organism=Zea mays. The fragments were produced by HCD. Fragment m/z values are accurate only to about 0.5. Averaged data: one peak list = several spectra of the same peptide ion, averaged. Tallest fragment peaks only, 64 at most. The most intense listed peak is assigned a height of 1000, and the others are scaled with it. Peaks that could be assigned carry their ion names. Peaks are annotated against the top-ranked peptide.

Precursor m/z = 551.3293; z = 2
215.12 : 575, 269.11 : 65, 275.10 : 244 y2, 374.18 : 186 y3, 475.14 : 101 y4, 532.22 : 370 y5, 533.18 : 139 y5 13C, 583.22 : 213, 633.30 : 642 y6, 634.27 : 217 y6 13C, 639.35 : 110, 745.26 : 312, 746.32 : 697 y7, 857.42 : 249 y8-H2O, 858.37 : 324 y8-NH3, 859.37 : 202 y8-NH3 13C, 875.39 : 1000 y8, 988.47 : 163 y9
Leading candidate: LLELTGTVQK
Confidence: 0.99
Alternative assignments: n/a
Modified residues: none
Calculated monoisotopic mass: 1100.6441 Da
Cleavages seen: 8 of 9